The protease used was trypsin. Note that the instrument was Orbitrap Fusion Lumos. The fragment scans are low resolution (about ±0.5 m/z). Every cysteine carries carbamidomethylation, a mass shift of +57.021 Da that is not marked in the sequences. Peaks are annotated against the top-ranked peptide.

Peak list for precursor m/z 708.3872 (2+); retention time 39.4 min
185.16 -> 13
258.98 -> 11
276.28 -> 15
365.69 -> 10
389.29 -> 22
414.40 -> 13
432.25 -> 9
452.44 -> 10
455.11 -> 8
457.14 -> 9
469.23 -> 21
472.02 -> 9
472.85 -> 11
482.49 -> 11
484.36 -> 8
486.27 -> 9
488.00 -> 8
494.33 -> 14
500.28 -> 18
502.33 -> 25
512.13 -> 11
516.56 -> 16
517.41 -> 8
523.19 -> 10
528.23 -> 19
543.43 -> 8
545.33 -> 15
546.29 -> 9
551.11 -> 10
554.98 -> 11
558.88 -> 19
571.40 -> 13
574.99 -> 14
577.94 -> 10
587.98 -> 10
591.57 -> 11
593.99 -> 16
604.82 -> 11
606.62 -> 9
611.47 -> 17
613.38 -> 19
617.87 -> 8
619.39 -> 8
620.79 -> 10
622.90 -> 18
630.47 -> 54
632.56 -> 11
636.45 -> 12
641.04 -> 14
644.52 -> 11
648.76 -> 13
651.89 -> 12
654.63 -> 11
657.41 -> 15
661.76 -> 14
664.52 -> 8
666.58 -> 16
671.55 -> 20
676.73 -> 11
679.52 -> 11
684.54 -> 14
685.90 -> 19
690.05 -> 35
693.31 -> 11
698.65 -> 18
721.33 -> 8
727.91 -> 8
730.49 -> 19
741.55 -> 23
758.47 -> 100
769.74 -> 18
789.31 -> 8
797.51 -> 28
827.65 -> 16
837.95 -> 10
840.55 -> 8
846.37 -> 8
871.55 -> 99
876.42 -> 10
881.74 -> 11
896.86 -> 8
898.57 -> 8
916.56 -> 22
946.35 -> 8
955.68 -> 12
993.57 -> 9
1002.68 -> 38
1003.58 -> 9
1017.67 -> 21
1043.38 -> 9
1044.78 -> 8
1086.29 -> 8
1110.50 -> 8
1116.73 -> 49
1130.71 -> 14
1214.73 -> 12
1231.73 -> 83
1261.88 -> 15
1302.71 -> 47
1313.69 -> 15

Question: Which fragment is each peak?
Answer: [(185.16, "b2"), (276.28, "y2"), (389.29, "y3"), (484.36, "y4-H2O"), (502.33, "y4"), (528.23, "b5-NH3"), (545.33, "b5"), (558.88, "y9 2+"), (613.38, "y5-NH3"), (630.47, "y5"), (651.89, "y11 2+"), (758.47, "y6"), (871.55, "y7"), (1002.68, "y8"), (1003.58, "y8 isotope"), (1116.73, "y9"), (1231.73, "y10"), (1302.71, "y11")]

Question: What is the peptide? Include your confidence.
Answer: {"IADNMLQQLLTR": "85%", "IADNMLQQILTR": "10%"}

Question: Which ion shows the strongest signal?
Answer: m/z 758.47 = y6; the last 6 residues (QQLLTR), charge 1+.

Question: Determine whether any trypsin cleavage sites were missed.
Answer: No.

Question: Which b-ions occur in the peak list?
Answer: b2 and b5.

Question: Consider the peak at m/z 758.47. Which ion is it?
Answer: Ion: y6. m/z: 758.47. Corresponds to the last 6 residues (QQLLTR), charge 1+.